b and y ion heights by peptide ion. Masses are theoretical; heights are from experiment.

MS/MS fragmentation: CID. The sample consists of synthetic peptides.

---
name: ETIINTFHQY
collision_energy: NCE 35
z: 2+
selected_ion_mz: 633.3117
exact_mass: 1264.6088
m_z: [809.358, 695.315, 922.442, 594.267, 447.199, 1035.526, 344.182, 542.775, 457.266, 518.267, 461.725, 571.309, 672.356, 819.425, 956.484, 231.098, 310.140, 1084.542, 1136.573]
int: [1000, 570, 430, 340, 310, 150, 110, 110, 100, 100, 80, 50, 40, 40, 40, 30, 30, 20, 20]
label: ["y6", "y5", "y7", "y4", "y3", "y8", "b3", "b9++", "b4", "y8++", "y7++", "b5", "b6", "b7", "b8", "b2", "y2", "b9", "y9"]

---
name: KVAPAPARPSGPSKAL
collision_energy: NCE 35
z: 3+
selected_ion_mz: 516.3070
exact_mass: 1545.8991
m_z: [624.857, 709.909, 660.375, 467.298, 672.891, 608.844, 540.812, 708.410, 203.139, 299.208, 635.388, 228.171, 488.290, 576.330, 659.372, 756.425, 396.261, 418.266, 1080.616, 492.285, 565.327, 330.190, 331.234, 564.350]
int: [1000, 980, 640, 430, 390, 120, 110, 100, 70, 70, 60, 50, 40, 40, 40, 40, 30, 30, 30, 20, 20, 10, 10, 10]
label: ["y13++", "y15++", "y14++", "b5", "b14++", "b13++", "y11++", "b15++", "y2", "b3", "b7", "b2", "b10++", "y12++", "y7", "y8", "b4", "y4", "y11", "y10++", "b12++", "y7++", "y3", "b6"]

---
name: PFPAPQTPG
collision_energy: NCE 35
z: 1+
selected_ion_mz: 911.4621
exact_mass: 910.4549
m_z: [667.341, 499.251, 739.377, 836.430, 814.409, 638.330, 413.218, 570.288, 510.271, 274.140, 342.181]
int: [1000, 590, 510, 440, 130, 80, 70, 40, 30, 20, 20]
label: ["y7", "y5", "b7", "b8", "y8", "b6", "b4", "y6", "b5", "y3", "b3"]